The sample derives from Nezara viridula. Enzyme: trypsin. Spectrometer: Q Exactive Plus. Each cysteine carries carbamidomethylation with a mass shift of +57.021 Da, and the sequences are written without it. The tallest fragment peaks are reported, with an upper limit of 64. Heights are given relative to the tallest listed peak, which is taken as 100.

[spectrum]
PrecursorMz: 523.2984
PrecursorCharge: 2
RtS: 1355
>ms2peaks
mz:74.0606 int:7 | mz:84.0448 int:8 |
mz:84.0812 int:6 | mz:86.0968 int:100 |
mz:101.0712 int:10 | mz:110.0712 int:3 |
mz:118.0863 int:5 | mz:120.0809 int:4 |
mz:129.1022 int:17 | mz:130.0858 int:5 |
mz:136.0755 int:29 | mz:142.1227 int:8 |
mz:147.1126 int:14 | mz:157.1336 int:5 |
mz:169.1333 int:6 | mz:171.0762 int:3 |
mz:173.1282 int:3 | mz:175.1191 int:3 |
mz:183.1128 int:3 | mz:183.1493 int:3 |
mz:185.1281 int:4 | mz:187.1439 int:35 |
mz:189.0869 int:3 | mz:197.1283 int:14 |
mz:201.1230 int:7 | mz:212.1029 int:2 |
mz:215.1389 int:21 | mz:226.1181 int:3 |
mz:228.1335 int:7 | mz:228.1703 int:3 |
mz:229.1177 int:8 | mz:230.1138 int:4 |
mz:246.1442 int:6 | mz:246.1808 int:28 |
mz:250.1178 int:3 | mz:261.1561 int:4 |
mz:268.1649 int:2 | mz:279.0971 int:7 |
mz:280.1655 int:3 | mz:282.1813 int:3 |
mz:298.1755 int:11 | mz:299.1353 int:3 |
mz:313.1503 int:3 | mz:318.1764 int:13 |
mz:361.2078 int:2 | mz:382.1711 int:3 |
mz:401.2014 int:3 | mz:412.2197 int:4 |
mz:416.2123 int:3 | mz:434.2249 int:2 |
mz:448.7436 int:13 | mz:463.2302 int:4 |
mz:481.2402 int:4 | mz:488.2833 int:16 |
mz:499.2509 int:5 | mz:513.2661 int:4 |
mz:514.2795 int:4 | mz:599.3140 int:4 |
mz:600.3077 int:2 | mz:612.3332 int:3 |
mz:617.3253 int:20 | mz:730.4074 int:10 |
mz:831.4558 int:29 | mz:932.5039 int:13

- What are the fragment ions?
  74.0606: imm T, 84.0448: imm E-H2O, 84.0812: imm K-NH3, 86.0968: imm L/I, 129.1022: y1-H2O, 130.0858: y1-NH3, 147.1126: y1, 187.1439: a2, 197.1283: b2-H2O, 215.1389: b2, 228.1335: internal GIG, 261.1561: y2, 298.1755: b3-H2O, 318.1764: y3, 401.2014: internal TIEG, 488.2833: y5, 599.3140: y6-H2O, 617.3253: y6, 730.4074: y7, 831.4558: y8, 932.5039: y9

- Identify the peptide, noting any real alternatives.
  - ITTIEGIGNK (0.99)